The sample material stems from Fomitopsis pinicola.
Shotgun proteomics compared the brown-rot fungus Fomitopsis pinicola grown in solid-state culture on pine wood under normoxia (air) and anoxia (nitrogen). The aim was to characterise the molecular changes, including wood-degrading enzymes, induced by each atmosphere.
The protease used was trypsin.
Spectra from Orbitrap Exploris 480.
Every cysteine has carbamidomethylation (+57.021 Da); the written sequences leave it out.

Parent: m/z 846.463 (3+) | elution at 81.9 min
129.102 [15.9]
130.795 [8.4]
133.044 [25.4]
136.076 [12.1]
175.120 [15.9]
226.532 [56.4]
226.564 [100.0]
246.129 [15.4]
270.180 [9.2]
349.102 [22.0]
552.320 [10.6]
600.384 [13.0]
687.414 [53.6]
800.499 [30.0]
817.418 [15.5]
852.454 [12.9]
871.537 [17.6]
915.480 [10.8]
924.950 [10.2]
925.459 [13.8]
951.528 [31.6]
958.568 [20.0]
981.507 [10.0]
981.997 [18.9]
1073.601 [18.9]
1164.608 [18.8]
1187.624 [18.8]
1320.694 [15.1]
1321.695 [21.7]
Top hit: KYLFGSVGVLGQTNDSAISGALIAR - probable
Mods: none
Elemental formula: C113H185N31O35
Cleavages seen: 11 of 24
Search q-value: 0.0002
Source protein: Elongation factor 1-gamma (FOMPIDRAFT_1025472, S8DUG1)
Observed mass: 2536.367 Da
Peaks accounted for:
129.102 [15.9] <unassigned>
130.795 [8.4] <unassigned>
133.044 [25.4] <unassigned>
136.076 [12.1] <imm(Y)>
175.120 [15.9] <y1>
226.532 [56.4] <unassigned>
226.564 [100.0] <unassigned>
246.129 [15.4] <unassigned>
270.180 [9.2] <int(GVL)>
349.102 [22.0] <unassigned>
552.320 [10.6] <b4>
600.384 [13.0] <y6>
687.414 [53.6] <y7>
800.499 [30.0] <y8>
817.418 [15.5] <unassigned>
852.454 [12.9] <b8>
871.537 [17.6] <y9>
915.480 [10.8] <unassigned>
924.950 [10.2] <unassigned>
925.459 [13.8] <unassigned>
951.528 [31.6] <b9>
958.568 [20.0] <y10>
981.507 [10.0] <unassigned>
981.997 [18.9] <unassigned>
1073.601 [18.9] <y11>
1164.608 [18.8] <unassigned>
1187.624 [18.8] <y12>
1320.694 [15.1] <unassigned>
1321.695 [21.7] <unassigned>
Probably mixed in: GMCLNLEADNVGVSIFGNDRDIK (3+), giving b3 349.102, y7 817.418, y10 1164.608, y12 1320.694